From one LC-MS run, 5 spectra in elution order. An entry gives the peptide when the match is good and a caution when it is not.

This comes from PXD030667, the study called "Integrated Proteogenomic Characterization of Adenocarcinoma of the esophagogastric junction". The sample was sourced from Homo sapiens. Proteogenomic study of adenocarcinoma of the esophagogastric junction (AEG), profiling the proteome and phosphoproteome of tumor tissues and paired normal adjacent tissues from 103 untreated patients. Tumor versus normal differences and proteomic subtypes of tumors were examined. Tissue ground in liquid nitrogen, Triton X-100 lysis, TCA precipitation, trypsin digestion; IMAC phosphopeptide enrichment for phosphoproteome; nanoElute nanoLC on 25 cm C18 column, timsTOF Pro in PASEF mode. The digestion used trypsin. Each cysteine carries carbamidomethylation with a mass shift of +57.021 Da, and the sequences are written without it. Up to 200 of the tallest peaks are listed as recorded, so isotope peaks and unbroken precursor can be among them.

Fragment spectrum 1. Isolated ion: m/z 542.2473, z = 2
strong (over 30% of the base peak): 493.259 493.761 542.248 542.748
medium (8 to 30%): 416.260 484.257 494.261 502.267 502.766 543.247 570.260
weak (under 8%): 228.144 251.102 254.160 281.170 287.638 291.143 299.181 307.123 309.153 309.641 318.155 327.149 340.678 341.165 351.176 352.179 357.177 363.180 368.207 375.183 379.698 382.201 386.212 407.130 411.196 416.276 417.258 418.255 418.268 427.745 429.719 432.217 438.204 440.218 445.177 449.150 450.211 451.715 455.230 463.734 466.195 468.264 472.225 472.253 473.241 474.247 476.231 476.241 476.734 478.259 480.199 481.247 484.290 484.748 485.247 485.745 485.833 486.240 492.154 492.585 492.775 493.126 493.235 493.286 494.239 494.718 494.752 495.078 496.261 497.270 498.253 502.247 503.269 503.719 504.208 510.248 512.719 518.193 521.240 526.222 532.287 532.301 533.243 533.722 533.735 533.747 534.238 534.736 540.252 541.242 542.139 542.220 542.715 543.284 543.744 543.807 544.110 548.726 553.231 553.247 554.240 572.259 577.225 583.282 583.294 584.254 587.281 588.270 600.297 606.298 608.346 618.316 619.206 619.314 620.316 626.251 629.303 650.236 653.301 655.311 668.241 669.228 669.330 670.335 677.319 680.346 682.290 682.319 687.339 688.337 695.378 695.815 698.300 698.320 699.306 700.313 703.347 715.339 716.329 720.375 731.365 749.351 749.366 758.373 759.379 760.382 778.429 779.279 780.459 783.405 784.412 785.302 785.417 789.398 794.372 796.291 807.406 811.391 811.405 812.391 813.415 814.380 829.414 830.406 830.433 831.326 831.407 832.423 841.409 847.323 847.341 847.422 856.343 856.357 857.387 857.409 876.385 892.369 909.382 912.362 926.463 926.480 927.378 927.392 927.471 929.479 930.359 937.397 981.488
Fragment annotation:
ion	m/z
y3	416.26
y5	618.32
y7	856.36
y8	927.39
b2	228.14
b3	299.18
b6	668.24
b7	796.29
b8	909.38
y6-H3PO4	687.34
y7-H3PO4	758.37
y7-H3PO4++	379.70
y8-H3PO4	829.41
b3-H2O	281.17
b4-H3PO4	368.21
b4-NH3	449.15
b5-H3PO4	455.23
b6-H3PO4	570.26
b6-H2O	650.24
b7-H3PO4	698.32
b7-NH3	779.28
b8-H3PO4	811.41
b8-NH3	892.37
precursor-H3PO4++	493.26
precursor-H2O++	533.24
precursor-NH3++	533.74
precursor++	542.25
internal-DQL	357.18
precursor-H3PO4++ M+1	493.76
precursor-H3PO4++ M+2	494.26
precursor-H2O++ M+1	533.75
precursor++ M+1	542.75
precursor++ M+2	543.25
precursor++ M+3	543.74
y5 M+1	619.31
y5 M+2	620.32
y6-H3PO4 M+1	688.34
y7-H3PO4 M+1	759.38
y7-H3PO4 M+2	760.38
ID: RAAS(+79.97)SDQLR (prob. 0.95) or RAASS(+79.97)DQLR (prob. 0.05)
Theoretical neutral mass: 1082.4870 Da; Cleavages seen: 7 of 8; Residues the ladder does not order: S5-D6

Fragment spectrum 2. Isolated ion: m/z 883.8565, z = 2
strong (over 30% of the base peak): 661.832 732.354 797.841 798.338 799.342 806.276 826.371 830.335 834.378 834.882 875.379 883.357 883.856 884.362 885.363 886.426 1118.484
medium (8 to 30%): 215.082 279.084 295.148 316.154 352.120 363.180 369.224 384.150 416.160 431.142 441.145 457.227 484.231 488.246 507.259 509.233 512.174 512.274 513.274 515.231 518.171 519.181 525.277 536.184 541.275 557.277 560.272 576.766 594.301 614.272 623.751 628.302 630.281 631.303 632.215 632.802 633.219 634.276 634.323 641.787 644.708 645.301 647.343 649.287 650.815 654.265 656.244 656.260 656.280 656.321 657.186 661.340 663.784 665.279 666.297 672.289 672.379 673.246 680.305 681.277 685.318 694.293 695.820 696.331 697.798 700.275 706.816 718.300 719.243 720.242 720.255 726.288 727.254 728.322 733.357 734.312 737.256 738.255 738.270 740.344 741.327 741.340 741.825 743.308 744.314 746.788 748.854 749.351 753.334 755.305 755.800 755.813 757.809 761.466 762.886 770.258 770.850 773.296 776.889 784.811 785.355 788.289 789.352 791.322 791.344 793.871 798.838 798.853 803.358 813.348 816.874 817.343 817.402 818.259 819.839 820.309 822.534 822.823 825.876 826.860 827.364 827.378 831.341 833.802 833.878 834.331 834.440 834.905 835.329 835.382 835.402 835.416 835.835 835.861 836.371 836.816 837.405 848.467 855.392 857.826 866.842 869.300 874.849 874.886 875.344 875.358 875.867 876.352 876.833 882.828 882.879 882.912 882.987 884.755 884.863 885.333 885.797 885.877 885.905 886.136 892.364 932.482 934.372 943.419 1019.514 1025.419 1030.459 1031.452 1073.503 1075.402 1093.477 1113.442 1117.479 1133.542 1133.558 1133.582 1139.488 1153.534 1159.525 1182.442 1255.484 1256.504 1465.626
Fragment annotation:
ion	m/z
y6	656.28
y7	743.31
y8	830.34
y9	943.42
y10	1030.46
y11	1117.48
y14++	755.31
b4	536.18
b6	737.26
y7-NH3	726.29
y8-H3PO4	732.35
y10-H3PO4	932.48
y11-H3PO4	1019.51
y12-H3PO4	1133.56
y13-NH3++	681.28
y14-NH3++	746.79
b4-H2O	518.17
b5-H2O	632.22
b6-H2O	719.24
b6-NH3	720.24
b7-H2O	806.28
precursor-H2O++	874.85
precursor-NH3++	875.34
precursor++	883.86
y8-H3PO4 M+1	733.36
b6 M+1	738.26
y14++ M+1	755.81
y8 M+1	831.34
precursor-H2O++ M+1	875.36
precursor-H2O++ M+2	875.87
precursor++ M+1	884.36
precursor++ M+2	884.86
precursor++ M+3	885.36
ID: EQMM(+15.99)NSSISSGS(+79.97)GSLR (prob. 0.75) or EQM(+15.99)MNSSISSGSGS(+79.97)LR (prob. 0.05) or EQM(+15.99)MNSSISSGS(+79.97)GSLR (prob. 0.05)

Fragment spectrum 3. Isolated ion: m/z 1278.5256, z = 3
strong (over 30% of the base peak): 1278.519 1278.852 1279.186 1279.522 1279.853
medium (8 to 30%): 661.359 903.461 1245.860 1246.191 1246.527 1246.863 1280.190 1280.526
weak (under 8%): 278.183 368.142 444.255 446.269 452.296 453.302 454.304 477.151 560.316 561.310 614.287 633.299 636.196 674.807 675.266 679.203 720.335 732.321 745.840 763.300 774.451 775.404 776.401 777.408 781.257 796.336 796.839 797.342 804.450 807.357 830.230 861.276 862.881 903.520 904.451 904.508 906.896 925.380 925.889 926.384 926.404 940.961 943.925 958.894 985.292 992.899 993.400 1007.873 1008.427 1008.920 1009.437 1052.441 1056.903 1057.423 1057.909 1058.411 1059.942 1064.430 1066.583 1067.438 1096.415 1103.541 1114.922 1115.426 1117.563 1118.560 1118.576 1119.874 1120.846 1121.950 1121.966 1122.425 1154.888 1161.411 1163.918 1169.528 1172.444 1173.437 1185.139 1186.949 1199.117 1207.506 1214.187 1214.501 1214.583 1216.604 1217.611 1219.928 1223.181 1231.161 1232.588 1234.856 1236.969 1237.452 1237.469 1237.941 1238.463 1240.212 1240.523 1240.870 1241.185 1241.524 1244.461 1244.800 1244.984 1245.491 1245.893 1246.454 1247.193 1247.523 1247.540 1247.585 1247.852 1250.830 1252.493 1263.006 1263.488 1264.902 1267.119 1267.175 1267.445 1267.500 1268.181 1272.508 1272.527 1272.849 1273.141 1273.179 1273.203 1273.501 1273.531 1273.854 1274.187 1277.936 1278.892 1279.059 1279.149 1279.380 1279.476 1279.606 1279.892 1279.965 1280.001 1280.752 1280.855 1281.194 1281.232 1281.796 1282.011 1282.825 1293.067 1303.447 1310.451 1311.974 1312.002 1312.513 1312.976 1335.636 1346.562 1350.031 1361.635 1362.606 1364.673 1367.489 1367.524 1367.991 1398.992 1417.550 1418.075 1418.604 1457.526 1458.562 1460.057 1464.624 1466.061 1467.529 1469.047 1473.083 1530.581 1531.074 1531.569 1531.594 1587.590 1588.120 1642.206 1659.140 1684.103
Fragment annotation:
ion	m/z
y4	446.27
y5	560.32
y6	661.36
y7	775.40
y8	903.46
y10	1117.56
y12	1361.64
y13++	745.84
y16++	925.38
y18++	1064.43
y19++	1121.95
y25++	1530.58
y31+++	1245.49
b4	452.30
b7	774.45
b10	1232.59
b13++	796.34
b16++	992.90
b17++	1057.42
b18++	1114.92
b19++	1172.44
b20++	1236.97
b24++	1466.06
y24-H3PO4++	1417.55
b3-H2O	278.18
b10-H2O	1214.58
b12-H3PO4	1364.67
b16-H3PO4++	943.93
b17-H3PO4++	1008.43
b19-NH3++	1163.92
b21-H3PO4++	1252.49
b23-H3PO4++	1367.52
b24-NH3++	1457.53
precursor-H3PO4+++	1245.86
precursor-H2O+++	1272.51
precursor-NH3+++	1272.85
precursor+++	1278.52
b4 M+1	453.30
y7 M+1	776.40
y7 M+2	777.41
b13++ M+1	796.84
b13++ M+2	797.34
y16++ M+1	925.89
y16++ M+2	926.38
b16++ M+1	993.40
b17-H3PO4++ M+1	1008.92
y10 M+1	1118.56
y10 M+1	1118.58
b20++ M+1	1237.47
precursor-H3PO4+++ M+1	1246.19
precursor-H3PO4+++ M+2	1246.53
precursor-H3PO4+++ M+3	1246.86
precursor-NH3+++ M+1	1273.18
precursor+++ M+1	1278.85
y25++ M+1	1531.07
y25++ M+2	1531.57
ID: VPVRPPQQYS(+79.97)DDEDDYEDDEEDDVQNTNSALR (prob. 0.70) or VPVRPPQQY(+79.97)SDDEDDYEDDEEDDVQNTNSALR (prob. 0.25)

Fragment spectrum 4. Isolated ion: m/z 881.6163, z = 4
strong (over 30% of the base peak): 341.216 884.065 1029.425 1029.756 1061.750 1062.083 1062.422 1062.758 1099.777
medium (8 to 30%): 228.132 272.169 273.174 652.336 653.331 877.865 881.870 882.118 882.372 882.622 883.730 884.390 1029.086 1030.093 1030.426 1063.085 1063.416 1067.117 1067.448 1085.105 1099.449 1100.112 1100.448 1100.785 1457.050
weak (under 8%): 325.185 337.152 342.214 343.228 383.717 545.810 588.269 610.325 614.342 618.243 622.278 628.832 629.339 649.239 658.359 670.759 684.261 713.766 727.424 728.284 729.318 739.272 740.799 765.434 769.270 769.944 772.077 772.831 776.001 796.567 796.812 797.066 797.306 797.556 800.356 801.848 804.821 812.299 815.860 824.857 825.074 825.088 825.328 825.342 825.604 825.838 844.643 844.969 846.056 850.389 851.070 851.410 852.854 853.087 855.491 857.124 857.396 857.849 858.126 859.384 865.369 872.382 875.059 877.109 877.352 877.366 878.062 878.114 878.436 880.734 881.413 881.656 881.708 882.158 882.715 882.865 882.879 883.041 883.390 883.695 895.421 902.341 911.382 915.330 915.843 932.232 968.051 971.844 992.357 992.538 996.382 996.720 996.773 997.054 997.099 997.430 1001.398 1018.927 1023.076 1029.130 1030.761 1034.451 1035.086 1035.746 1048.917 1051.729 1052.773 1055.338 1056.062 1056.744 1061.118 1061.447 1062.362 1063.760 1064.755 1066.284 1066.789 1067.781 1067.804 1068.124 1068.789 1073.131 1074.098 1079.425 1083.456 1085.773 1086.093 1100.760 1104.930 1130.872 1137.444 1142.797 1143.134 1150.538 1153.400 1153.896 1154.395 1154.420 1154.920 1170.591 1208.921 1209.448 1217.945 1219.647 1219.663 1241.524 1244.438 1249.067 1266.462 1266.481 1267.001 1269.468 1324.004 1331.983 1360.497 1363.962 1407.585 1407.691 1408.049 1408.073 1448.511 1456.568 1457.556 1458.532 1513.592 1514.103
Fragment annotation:
ion	m/z
y2	272.17
y7	895.42
y10++	670.76
y11++	728.28
y15++	971.84
y16++	1055.34
y18++	1153.40
y18+++	769.27
y19++	1217.95
y19+++	812.30
y20++	1266.48
y20+++	844.64
y22+++	915.33
y24+++	996.38
y26+++	1061.75
y26++++	796.57
y27+++	1099.45
b2	228.13
b3	341.22
b9	992.54
b12++	658.36
y9-H2O++	618.24
y19-H2O++	1208.92
y22-NH3++	1363.96
b19-H2O++	1083.46
precursor-H3PO4++++	857.12
precursor-H2O++++	877.11
precursor-NH3++++	877.37
internal-PVSRPD	652.34
y26++++ M+1	796.81
y26++++ M+2	797.07
precursor-H2O++++ M+1	877.35
y24+++ M+1	996.72
y24+++ M+2	997.05
y26+++ M+1	1062.08
y26+++ M+2	1062.42
y26+++ M+3	1062.76
y27+++ M+1	1099.78
y27+++ M+2	1100.11
y27+++ M+3	1100.45
y18++ M+1	1153.90
y18++ M+2	1154.40
ID: VQIPVSRPDPEPVS(+79.97)DNEEDSY(+79.97)DEEIHDPR (prob. 0.55) or VQIPVSRPDPEPVS(+79.97)DNEEDS(+79.97)YDEEIHDPR (prob. 0.25) or VQIPVSRPDPEPVSDNEEDS(+79.97)Y(+79.97)DEEIHDPR (prob. 0.05)

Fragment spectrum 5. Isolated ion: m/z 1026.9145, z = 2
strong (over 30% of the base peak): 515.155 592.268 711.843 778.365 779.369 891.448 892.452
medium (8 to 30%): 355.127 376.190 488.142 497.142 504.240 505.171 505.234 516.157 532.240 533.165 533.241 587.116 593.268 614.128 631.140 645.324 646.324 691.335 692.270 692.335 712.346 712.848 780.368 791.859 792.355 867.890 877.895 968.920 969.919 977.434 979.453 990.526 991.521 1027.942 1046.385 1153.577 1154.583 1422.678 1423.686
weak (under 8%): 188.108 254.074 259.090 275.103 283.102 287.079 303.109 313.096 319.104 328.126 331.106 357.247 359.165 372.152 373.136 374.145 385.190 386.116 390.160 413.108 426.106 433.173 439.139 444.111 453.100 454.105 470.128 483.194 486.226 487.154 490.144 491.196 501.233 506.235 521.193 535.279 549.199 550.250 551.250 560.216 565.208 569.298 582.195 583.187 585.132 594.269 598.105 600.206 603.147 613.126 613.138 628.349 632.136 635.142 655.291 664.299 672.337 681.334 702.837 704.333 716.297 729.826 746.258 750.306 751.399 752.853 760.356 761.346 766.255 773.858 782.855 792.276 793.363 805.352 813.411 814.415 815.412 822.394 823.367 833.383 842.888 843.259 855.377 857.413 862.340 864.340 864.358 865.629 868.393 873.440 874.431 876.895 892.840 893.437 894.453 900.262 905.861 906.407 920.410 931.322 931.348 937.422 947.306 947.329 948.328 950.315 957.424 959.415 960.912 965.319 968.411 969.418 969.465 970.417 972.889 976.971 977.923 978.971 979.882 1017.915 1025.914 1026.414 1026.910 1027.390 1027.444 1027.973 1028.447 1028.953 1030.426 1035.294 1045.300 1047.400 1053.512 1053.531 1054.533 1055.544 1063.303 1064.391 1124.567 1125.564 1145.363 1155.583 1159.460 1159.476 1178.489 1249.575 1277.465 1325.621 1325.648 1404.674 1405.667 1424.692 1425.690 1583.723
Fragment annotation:
ion	m/z
y3	376.19
y4	505.23
y5	592.27
y6	691.34
y7	778.37
y8	891.45
y10	1153.58
y12	1325.62
y13	1422.68
y13++	711.84
y14++	791.86
b5	631.14
b9	1063.30
y3-NH3	359.17
y7-H2O	760.36
y8-H2O	873.44
y13-H2O	1404.67
y13-H2O++	702.84
y14-H2O++	782.86
y15-H2O++	833.38
y16-H3PO4++	876.90
y17-H3PO4++	920.41
b4-H3PO4	373.14
b4-H2O	453.10
b5-H3PO4	533.17
b5-H2O	613.13
b9-H3PO4	965.32
b9-H2O	1045.30
b10-H3PO4	1064.39
a5	603.15
precursor-H3PO4++	977.92
precursor++	1026.91
internal-PGDY	433.17
internal-PGDYV	532.24
internal-PGDYVL	645.32
b4-H2O M+1	454.11
y4 M+1	506.24
internal-PGDYV M+1	533.24
y5 M+1	593.27
y5 M+2	594.27
internal-PGDYVL M+1	646.32
y6 M+1	692.34
y13++ M+1	712.35
y13++ M+2	712.85
y7 M+1	779.37
y7 M+2	780.37
y14++ M+1	792.36
y8 M+1	892.45
y10 M+1	1154.58
y10 M+2	1155.58
y13-H2O M+1	1405.67
y13 M+1	1423.69
y13 M+2	1424.69
y13 M+3	1425.69
ID: DSS(+79.97)TCPGDYVLSVSENSR (prob. 0.50) or DSST(+79.97)CPGDYVLSVSENSR (prob. 0.30) or DS(+79.97)STCPGDYVLSVSENSR (prob. 0.15)